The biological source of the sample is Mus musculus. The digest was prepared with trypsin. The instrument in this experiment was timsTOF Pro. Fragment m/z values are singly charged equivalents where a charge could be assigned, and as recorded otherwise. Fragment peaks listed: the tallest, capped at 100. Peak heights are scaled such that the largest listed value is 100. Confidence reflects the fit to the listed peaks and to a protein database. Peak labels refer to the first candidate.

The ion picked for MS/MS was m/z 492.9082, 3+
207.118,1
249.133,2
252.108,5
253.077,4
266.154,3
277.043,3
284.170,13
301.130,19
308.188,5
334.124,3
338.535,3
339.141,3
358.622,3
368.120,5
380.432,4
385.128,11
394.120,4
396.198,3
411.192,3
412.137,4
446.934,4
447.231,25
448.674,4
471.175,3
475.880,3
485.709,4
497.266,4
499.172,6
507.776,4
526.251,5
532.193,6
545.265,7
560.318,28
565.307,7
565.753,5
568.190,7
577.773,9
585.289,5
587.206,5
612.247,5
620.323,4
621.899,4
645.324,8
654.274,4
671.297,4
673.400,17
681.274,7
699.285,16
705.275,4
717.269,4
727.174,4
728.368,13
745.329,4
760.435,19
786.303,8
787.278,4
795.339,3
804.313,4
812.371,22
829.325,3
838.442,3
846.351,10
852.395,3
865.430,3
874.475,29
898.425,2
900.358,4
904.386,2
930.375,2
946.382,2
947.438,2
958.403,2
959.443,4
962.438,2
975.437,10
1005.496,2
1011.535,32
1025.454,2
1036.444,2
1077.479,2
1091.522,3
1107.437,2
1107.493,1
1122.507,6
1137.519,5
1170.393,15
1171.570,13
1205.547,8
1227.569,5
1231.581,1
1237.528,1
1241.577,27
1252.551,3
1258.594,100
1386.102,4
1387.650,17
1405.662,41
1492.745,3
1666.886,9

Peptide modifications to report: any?
Yes, this peptide carries carbamidomethylation on C4.

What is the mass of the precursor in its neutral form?
Computed: 1475.703 Da. Method: (m/z − 1.00728) × 3.

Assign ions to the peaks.
y10: 1258.594
y11: 1405.662
y8: 1011.535
y7: 874.475
y4: 560.318
y10-NH3: 1241.577
y3: 447.231
y6: 760.435
internal-YH: 301.130
y11-H2O: 1387.650
y5: 673.400
y2: 284.170
y9: 1171.570
internal-SC(cam)H: 385.128
y9-NH3^2+: 577.773
b7-H2O: 786.303
internal-FSC(cam)H: 532.193
internal-SC(cam)HN: 499.172
internal-HN: 252.108
internal-C(cam)HN: 412.137
y8-H2O^2+: 497.266
b8-NH3: 900.358
b7-NH3: 787.278
b7: 804.313
b6: 717.269
internal-HNS: 339.141

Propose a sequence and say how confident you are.
AFSC(cam)HNSLIYHK
Confidence: 0.99